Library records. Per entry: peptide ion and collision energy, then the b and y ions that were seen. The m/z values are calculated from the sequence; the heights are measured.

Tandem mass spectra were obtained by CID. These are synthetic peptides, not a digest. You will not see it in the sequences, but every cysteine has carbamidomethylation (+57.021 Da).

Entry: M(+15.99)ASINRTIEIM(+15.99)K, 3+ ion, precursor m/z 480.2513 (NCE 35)
147.113 2 y1+
204.120 1 y3++
219.080 12 b2+
268.641 1 y4++
294.148 1 y2+
306.112 2 b3+
325.183 1 y5++
345.174 2 b6++
375.707 2 y6++
395.697 3 b7++
407.232 5 y3+
419.196 1 b4+
453.758 40 y7++
510.779 13 y8++
516.761 3 b9++
533.239 1 b5+
536.275 20 y4+
567.321 26 y9++
573.303 2 b10++
610.837 100 y10++
646.356 26 y11++
646.820 26 b11++
649.359 3 y5+
689.340 1 b6+
750.407 1 y6+
790.388 1 b7+
903.472 1 b8+
906.508 1 y7+
1020.551 1 y8+
1032.514 1 b9+
1145.598 1 b10+

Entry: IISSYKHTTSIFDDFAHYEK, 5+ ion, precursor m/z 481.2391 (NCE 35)
138.581 1 y2++
147.113 1 y1+
216.443 1 y5+++
220.113 1 y3++
227.175 17 b2+
276.155 1 y2+
277.157 1 b7+++
288.642 2 y4++
303.808 1 y7+++
310.840 1 b8+++
314.207 2 b3+
324.161 6 y5++
342.151 2 y8+++
344.522 15 b9+++
373.533 3 b10+++
391.173 71 y9+++
397.695 17 y6++
401.239 1 b4+
411.228 6 b11+++
415.232 1 b7++
428.868 11 y10+++
439.219 4 y3+
455.209 28 y7++
457.879 5 y11+++
460.250 5 b12+++
465.756 6 b8++
491.561 1 y12+++
498.593 6 b13+++
512.722 100 y8++
516.280 4 b9++
525.244 4 y13+++
536.935 10 b14+++
559.796 33 b10++
564.303 11 b5+
570.930 2 y14+++
576.278 6 y4+
585.958 92 b15+++
586.256 92 y9++
609.637 1 b16+++
613.628 1 y15+++
616.338 30 b11++
642.798 12 y10++
647.315 4 y5+
655.323 1 b17+++
667.983 2 y16+++
686.314 39 y11++
689.872 2 b12++
696.994 3 y17+++
726.004 3 y18+++
736.838 1 y12++
747.385 3 b13++
752.692 1 b19+++
763.699 1 y19+++
787.362 1 y13++
794.383 2 y6+
804.899 5 b14++
829.457 1 b7+
855.892 1 y14++
878.433 2 b15++
909.410 1 y7+
930.504 1 b8+
982.481 1 b17++
1024.437 1 y8+
1031.552 1 b9+
1118.584 1 b10+
1171.505 1 y9+

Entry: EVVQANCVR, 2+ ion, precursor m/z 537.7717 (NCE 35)
175.119 16 y1+
229.118 20 b2+
274.187 18 y2+
310.153 27 y5++
328.187 14 b3+
374.182 44 y6++
423.716 100 y7++
434.218 42 y3+
456.245 13 b4+
473.250 1 y8++
527.282 18 b5+
548.261 66 y4+
619.298 85 y5+
641.325 11 b6+
747.357 66 y6+
801.356 3 b7+
846.425 28 y7+
900.424 7 b8+
945.493 1 y8+

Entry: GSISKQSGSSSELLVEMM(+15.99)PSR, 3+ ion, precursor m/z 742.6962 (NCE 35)
237.140 1 b5++
258.145 1 b3+
262.151 1 y2+
301.169 1 b6++
345.177 2 b4+
359.204 53 y3+
373.196 1 b8++
433.199 5 y7++
460.228 1 b10++
473.272 4 b5+
489.741 2 y8++
503.744 2 b11++
506.239 34 y4+
546.283 3 y9++
568.265 7 b12++
601.330 5 b6+
624.807 12 b13++
637.280 39 y5+
654.320 6 y11++
681.349 33 b14++
688.362 3 b7+
730.883 63 b15++
745.384 1 b8+
766.322 51 y6+
795.404 53 b16++
813.379 1 y15++
832.416 3 b9+
860.925 45 b17++
865.391 41 y7+
877.408 4 y16++
919.448 2 b10+
934.442 100 b18++
941.456 2 y17++
978.475 11 y8+
982.969 3 b19++
984.972 2 y18++
1006.480 4 b11+
1026.485 14 b20++
1041.514 2 y19++
1091.559 3 y9+
1135.523 4 b12+
1220.601 1 y10+
1248.607 2 b13+
1307.633 1 y11+
1361.691 2 b14+
1460.759 1 b15+
1589.802 1 b16+

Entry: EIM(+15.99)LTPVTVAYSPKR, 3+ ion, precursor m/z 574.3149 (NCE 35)
175.119 1 y1+
243.134 2 b2+
244.153 1 y4++
303.214 1 y2+
325.685 1 y5++
361.203 2 y6++
390.169 2 b3+
400.267 1 y3+
410.737 1 y7++
461.261 2 y8++
503.253 1 b4+
510.795 1 y9++
559.322 100 y10++
604.301 1 b5+
609.846 78 y11++
650.362 1 y5+
666.388 82 y12++
701.354 1 b6+
721.399 1 y6+
739.905 28 y13++
773.913 1 b14++
796.447 1 y14++
800.422 1 b7+
820.468 1 y7+
901.470 1 b8+
921.515 1 y8+
1000.538 1 b9+
1020.584 1 y9+
1071.575 1 b10+
1331.768 1 y12+

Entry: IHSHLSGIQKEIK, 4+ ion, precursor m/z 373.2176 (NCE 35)
147.113 8 y1+
159.085 1 b4+++
173.116 1 y4+++
195.123 3 y3++
238.124 9 b4++
251.150 16 b2+
253.497 1 y6+++
259.171 2 y4++
260.197 35 y2+
272.504 2 y7+++
282.492 1 b8+++
294.666 12 b5++
301.515 1 y8+++
323.200 1 y5++
325.179 1 b9+++
338.182 7 b3+
339.210 17 y9+++
366.693 12 b7++
379.742 1 y6++
384.896 2 y10+++
389.239 5 y3+
408.253 17 y7++
410.891 14 b11+++
423.235 11 b8++
448.586 10 b12+++
451.769 39 y8++
459.593 100 y12+++
475.241 18 b4+
487.264 13 b9++
508.311 16 y9++
517.334 10 y4+
551.312 2 b10++
576.840 2 y10++
588.325 2 b5+
615.833 5 b11++
620.356 2 y11++
645.393 4 y5+
675.357 1 b6+
732.379 1 b7+
758.477 1 y6+
815.499 1 y7+
845.463 1 b8+
902.531 1 y8+
973.521 1 b9+

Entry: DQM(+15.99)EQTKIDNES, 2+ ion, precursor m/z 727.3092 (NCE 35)
235.092 1 y2+
244.093 4 b2+
349.135 3 y3+
353.174 1 y6++
391.128 3 b3+
439.190 1 b7++
464.162 5 y4+
467.727 1 y8++
495.732 1 b8++
520.171 5 b4+
532.249 1 y9++
553.245 3 b9++
577.246 8 y5+
605.766 3 y10++
610.267 5 b10++
648.229 13 b5+
669.796 4 y11++
674.788 100 b11++
705.341 12 y6+
749.277 13 b6+
806.389 10 y7+
877.372 9 b7+
934.448 4 y8+
990.456 28 b8+
1063.490 5 y9+
1105.483 18 b9+
1210.526 4 y10+
1219.526 9 b10+
1338.584 1 y11+
1348.568 1 b11+

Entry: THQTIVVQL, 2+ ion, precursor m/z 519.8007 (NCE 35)
239.114 1 b2+
260.160 27 y2+
291.156 1 b5++
340.690 4 b6++
359.229 31 y3+
367.172 2 b3+
390.224 50 b7++
454.253 100 b8++
458.297 22 y4+
468.220 2 b4+
469.277 1 y8++
571.381 2 y5+
581.304 30 b5+
672.429 1 y6+
680.373 75 b6+
779.441 62 b7+
800.488 1 y7+
907.500 14 b8+

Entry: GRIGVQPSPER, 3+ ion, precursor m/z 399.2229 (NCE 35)
164.111 1 b3++
175.119 3 y1+
201.111 1 y3++
214.130 1 b2+
242.156 2 b5++
293.153 37 y5++
304.162 1 y2+
306.185 100 b6++
327.214 1 b3+
354.711 2 b7++
357.182 3 y6++
384.235 3 b4+
398.227 1 b8++
401.214 1 y3+
406.717 1 y7++
435.227 1 y8++
446.754 1 b9++
483.304 7 b5+
488.246 2 y4+
491.769 1 y9++
511.275 1 b10++
585.299 75 y5+
611.362 23 b6+
708.415 1 b7+
713.358 1 y6+
795.447 1 b8+

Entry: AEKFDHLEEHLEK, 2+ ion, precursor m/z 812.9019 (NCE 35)
276.155 7 y2+
329.182 5 b3+
389.239 9 y3+
421.214 2 b7++
449.237 1 y7++
476.250 14 b4+
526.298 29 y4+
550.256 2 b9++
575.280 7 y9++
591.277 49 b5+
618.786 13 b10++
648.815 15 y10++
655.341 24 y5+
675.328 39 b11++
712.862 85 y11++
728.336 20 b6+
739.849 100 b12++
777.383 14 y12++
784.384 26 y6+
841.420 24 b7+
897.468 30 y7+
970.463 27 b8+
1034.526 83 y8+
1099.505 34 b9+
1149.553 31 y9+
1236.564 12 b10+
1296.622 31 y10+
1349.648 23 b11+
1424.717 1 y11+
1478.691 5 b12+

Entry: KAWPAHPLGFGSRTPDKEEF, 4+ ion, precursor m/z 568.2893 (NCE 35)
166.086 1 y1+
200.139 1 b2+
231.127 2 b6+++
242.139 1 b4++
263.478 1 b7+++
276.637 1 y4++
295.129 1 y2+
301.173 1 b8+++
320.180 1 b9+++
334.150 1 y5++
341.170 1 y8+++
346.187 12 b6++
369.203 3 b10+++
370.180 1 y9+++
382.677 1 y6++
386.219 3 b3+
388.210 1 b11+++
389.188 1 y10+++
394.714 3 b7++
417.221 1 b12+++
424.171 1 y3+
433.201 1 y7++
438.210 2 y11+++
457.218 1 y12+++
469.254 3 b13+++
479.767 2 b9++
483.271 1 b4+
494.912 1 y13+++
511.251 1 y8++
535.288 2 b15+++
552.266 4 y4+
553.301 5 b10++
554.309 10 b5+
573.630 13 b16+++
581.811 1 b11++
583.278 3 y10++
596.629 1 y16+++
616.329 4 b17+++
625.327 1 b12++
628.979 32 y17+++
656.812 6 y11++
667.293 2 y5+
685.323 45 y12++
691.367 100 b6+
702.357 7 b19+++
703.378 7 b13++
741.865 17 y13++
753.902 1 b14++
764.346 2 y6+
788.420 1 b7+
790.391 70 y14++
802.428 1 b15++
858.921 6 y15++
859.942 6 b16++
865.394 2 y7+
894.439 4 y16++
901.504 1 b8+
942.966 32 y17++
958.526 1 b9+
988.510 1 b18++
1021.495 1 y8+
1036.005 1 y18++
1105.594 1 b10+
1108.527 1 y9+
1162.616 1 b11+
1165.548 1 y10+
1312.617 1 y11+
1369.638 1 y12+
1405.749 1 b13+
1482.722 1 y13+
1579.775 1 y14+

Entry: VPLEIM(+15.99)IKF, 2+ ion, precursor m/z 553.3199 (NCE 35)
166.086 3 y1+
197.128 3 b2+
294.181 3 y2+
310.213 2 b3+
334.196 1 y5++
407.265 2 y3+
439.255 6 b4+
455.259 3 y7++
470.780 9 b8++
503.786 100 y8++
552.339 1 b5+
667.385 8 y5+
699.375 4 b6+
796.427 9 y6+
812.459 21 b7+
909.511 15 y7+
940.554 6 b8+
1006.564 4 y8+

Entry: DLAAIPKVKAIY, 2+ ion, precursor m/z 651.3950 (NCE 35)
182.081 1 y1+
229.118 13 b2+
295.165 3 y2+
300.155 35 b3+
355.216 1 b7++
366.202 1 y3+
371.193 56 b4+
404.750 1 b8++
409.760 5 y7++
466.302 5 y8++
468.797 1 b9++
484.277 23 b5+
494.297 4 y4+
501.821 7 y9++
504.316 4 b10++
537.340 17 y10++
560.858 9 b11++
581.329 1 b6+
593.882 7 y11++
709.424 1 b7+
721.461 2 y6+
808.493 5 b8+
818.513 100 y7+
931.598 14 y8+
936.588 8 b9+
1002.635 7 y9+
1007.625 6 b10+
1073.672 4 y10+
1120.709 1 b11+
1186.756 1 y11+